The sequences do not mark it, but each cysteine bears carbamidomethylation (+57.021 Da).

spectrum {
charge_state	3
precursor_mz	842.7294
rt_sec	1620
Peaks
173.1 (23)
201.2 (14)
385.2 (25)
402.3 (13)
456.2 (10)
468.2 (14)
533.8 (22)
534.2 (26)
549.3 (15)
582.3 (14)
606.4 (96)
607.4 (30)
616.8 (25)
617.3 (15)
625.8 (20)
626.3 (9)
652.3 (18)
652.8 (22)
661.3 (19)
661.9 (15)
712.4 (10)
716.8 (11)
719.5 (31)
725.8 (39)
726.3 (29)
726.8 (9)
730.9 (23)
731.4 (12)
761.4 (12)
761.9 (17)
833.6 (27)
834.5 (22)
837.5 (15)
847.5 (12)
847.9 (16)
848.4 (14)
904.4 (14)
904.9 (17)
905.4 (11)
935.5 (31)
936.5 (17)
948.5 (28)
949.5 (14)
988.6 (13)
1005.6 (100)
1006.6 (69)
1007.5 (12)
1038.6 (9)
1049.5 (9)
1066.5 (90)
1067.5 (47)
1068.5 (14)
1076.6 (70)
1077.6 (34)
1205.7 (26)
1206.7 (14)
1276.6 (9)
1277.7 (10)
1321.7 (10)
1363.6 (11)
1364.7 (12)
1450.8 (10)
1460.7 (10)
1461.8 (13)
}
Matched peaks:
  402.3 y3 +NLR
  549.3 y4 +F
  606.4 y5 +G
  719.5 y6 +I
  833.6 y7 +N
  948.5 y8 +D
  1005.6 y9 +G
  1076.6 y10 +A
  1205.7 y11 +E
  1276.6 y12 +A
  1363.6 y13 +S
  1460.7 y14 +P
  730.9 y14++
  201.2 b2 +SI
  935.5 b8
  468.2 b8++
  1066.5 b9 +M
  533.8 b9++
  582.3 b10++ +P
  625.8 b11++ +S
  1321.7 b12 +A
  661.3 b12++
  1450.8 b13 +E
  725.8 b13++
  761.4 b14++ +A
  847.5 b16++ +GD
  904.4 b17++ +N
  988.6 y9-NH3
  616.8 b11-H2O++
  716.8 b13-H2O++
  173.1 a2
  1038.6 a9
  607.4 y5 iso1
  936.5 b8 iso1
  949.5 y8 iso1
  1006.6 y9 iso1
  1067.5 b9 iso1
  1077.6 y10 iso1
  1206.7 y11 iso1
Top candidate: SIETHHTEMPSAEAGDNIGFNLR (confident)
Calculated monoisotopic mass: 2525.1605 Da | Error: +2.3 ppm | Bond coverage: 14 of 22 | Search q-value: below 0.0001 | From protein: Elongation factor 1-alpha (tuf, A9A3J8) | Location: 277-299 | Precursor neutral mass: 2525.166 Da | Order not fixed by the main ion series: S1-I2, E3-E8, N21-R23

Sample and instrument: Sample source (organism): Nitrosopumilus maritimus SCM1. Experimental condition: strain: SCM1; material: whole cells; medium: trace metal clean medium with 1 mM ammonia. The protease used was trypsin. Acquisition was done on Orbitrap Fusion. MS2 resolution: low (0.5 m/z tolerance).